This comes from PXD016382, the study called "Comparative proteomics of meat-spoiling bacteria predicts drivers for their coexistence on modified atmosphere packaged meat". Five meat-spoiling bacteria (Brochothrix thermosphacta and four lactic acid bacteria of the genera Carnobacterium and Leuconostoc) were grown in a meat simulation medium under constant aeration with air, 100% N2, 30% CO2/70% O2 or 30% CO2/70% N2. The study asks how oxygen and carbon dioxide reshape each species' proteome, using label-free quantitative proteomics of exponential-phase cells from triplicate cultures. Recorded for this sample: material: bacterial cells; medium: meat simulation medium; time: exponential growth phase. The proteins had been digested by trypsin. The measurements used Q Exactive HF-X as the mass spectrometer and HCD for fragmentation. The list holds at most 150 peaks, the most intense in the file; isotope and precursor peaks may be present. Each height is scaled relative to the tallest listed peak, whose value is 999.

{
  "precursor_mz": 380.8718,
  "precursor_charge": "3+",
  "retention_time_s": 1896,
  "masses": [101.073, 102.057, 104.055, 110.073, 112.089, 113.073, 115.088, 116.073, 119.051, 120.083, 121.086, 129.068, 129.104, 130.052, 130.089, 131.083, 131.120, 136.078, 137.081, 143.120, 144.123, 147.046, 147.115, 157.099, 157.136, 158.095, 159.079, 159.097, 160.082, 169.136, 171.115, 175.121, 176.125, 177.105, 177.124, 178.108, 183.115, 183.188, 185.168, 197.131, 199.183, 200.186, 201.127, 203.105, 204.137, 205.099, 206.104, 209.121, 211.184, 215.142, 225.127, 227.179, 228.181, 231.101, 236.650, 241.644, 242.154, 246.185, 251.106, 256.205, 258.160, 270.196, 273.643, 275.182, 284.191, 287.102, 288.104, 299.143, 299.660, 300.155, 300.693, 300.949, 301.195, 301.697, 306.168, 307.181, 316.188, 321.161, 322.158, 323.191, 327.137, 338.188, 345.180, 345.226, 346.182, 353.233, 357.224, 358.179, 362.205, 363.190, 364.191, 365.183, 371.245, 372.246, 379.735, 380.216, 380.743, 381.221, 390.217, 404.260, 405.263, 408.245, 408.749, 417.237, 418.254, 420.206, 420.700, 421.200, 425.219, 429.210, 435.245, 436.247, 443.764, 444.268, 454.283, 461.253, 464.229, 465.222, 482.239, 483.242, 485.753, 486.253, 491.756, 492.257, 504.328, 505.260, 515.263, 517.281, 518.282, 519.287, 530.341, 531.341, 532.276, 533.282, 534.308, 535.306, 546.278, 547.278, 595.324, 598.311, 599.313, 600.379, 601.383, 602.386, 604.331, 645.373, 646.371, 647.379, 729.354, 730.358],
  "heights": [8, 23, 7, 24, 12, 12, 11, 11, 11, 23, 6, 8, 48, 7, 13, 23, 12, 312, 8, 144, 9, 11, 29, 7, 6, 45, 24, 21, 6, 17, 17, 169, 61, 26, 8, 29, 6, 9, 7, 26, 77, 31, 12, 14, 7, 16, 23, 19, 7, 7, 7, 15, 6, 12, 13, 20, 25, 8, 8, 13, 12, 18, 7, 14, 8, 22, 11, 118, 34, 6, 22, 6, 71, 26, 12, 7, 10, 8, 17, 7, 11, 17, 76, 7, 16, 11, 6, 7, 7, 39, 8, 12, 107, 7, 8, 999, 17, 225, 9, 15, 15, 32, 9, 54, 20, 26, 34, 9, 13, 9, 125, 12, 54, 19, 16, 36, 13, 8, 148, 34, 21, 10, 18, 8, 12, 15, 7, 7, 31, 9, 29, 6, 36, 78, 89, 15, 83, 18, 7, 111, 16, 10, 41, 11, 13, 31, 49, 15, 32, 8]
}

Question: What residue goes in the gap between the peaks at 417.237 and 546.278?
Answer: The match is glutamate (E): gap 129.041, residue mass 129.043.

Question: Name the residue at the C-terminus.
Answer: That is arginine (R).

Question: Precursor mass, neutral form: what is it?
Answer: 1139.594 Da, calculated as (m/z − 1.00728) × 3.

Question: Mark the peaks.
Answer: [(136.078, "Imm-Y"), (175.121, "y1"), (482.239, "y4"), (546.278, "b4"), (417.237, "b3"), (158.095, "y1-NH3"), (483.242, "y4 isotope"), (518.282, "a4"), (102.057, "Imm-E"), (209.121, "b3++"), (270.196, "b2"), (547.278, "b4 isotope"), (338.188, "y2"), (464.229, "y4-H2O"), (425.219, "y3"), (112.089, "Imm-R-NH3"), (353.233, "b3-CH4SO"), (519.287, "a4 isotope"), (137.081, "Imm-Y isotope"), (321.161, "y2-NH3"), (104.055, "Imm-M"), (273.643, "b4++"), (595.324, "y5")]

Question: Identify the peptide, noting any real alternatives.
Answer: RLM[+15.9949]EIGSYR - confident, 99%

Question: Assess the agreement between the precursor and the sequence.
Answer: By calculation the m/z is 380.8659, which means an error of +15.6 ppm.

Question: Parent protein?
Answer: Small ribosomal subunit protein uS13 (rpsM, A0A2R7ZU74, Carnobacterium divergens), residues 79 to 87.